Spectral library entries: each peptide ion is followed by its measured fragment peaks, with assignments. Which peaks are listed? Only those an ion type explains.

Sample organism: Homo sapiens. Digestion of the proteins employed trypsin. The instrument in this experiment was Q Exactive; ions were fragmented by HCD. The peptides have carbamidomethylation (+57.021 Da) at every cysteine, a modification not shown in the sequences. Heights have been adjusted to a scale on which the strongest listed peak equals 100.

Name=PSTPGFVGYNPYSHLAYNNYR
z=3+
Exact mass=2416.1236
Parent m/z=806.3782
110.071 <56> (H immonium)
120.080 <52> (F immonium)
136.075 <52> (Y immonium)
157.097 <36> (a2)
167.081 <100> (b2-H2O)
175.118 <36> (y1)
185.091 <53> (b2)
268.128 <66> (b3-H2O)
286.139 <29> (b3)
302.148 <47> (int. PGF)
485.215 <23> (int. PYSH)
699.326 <24> (y11++)
729.326 <25> (y5)
800.371 <85> (y6)
866.396 <22> (y14++)
866.893 <28> (y14++ iso1)
913.450 <35> (y7)
1050.517 <20> (y8)
1066.503 <77> (y18++)
1137.536 <26> (y9)
1397.653 <45> (y11)
Confidence in the match: 99%